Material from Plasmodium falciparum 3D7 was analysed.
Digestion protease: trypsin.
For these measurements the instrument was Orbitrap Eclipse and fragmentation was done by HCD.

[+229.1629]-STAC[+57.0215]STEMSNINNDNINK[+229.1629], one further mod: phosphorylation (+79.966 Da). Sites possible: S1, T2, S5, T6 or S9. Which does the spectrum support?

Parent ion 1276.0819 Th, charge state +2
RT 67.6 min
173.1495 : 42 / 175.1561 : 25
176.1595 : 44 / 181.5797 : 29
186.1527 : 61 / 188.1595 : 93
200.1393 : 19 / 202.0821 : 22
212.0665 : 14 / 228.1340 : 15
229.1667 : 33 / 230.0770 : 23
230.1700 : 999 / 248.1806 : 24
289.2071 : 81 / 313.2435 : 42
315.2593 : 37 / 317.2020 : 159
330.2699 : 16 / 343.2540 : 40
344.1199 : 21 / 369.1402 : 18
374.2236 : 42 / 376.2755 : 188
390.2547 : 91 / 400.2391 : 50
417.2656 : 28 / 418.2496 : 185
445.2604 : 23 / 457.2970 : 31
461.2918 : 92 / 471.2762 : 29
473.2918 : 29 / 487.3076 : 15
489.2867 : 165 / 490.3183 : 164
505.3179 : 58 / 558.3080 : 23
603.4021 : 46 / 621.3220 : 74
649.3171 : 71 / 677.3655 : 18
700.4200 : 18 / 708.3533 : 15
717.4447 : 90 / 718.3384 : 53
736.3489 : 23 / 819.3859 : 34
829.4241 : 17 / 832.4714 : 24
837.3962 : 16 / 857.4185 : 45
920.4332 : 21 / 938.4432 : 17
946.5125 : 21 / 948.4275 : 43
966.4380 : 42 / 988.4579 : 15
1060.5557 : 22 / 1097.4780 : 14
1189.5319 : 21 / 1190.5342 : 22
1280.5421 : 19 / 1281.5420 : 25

b6 at 837.3962, b7 at 966.4380 and b8 at 1097.4780 can be explained by S9 but not by T6. Placement on S9 fits b5 at 736.3489, b6 at 837.3962 and b7 at 966.4380; placement on S5 does not. The site that agrees with b2 at 418.2496, b3 at 489.2867 and b4 at 649.3171 is S9 and not T2. The peptide is [+229.1629]-STAC[+57.0215]STEMS[+79.9663]NINNDNINK[+229.1629], with the modification on S9.

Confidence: firm
Marked peaks:
200.1393: NI-CO internal
202.0821: ND-CO internal
228.1340: NI internal
230.0770: ND internal
230.1700: intact tag
289.2071: a1
317.2020: b1
344.1199: NND internal
376.2755: y1
390.2547: a2
400.2391: b2-H2O
418.2496: b2
461.2918: a3
471.2762: b3-H2O
473.2918: y2-NH3
489.2867: b3
490.3183: y2
603.4021: y3
621.3220: a4
649.3171: b4
700.4200: y4-NH3
708.3533: a5
717.4447: y4
718.3384: b5-H2O
736.3489: b5
819.3859: b6-H2O
832.4714: y5
837.3962: b6
938.4432: a7
946.5125: y6
948.4275: b7-H2O
966.4380: b7
1060.5557: y7
1097.4780: b8
1280.5421: b10-H3PO4
1281.5420: b10-H3PO4 M+1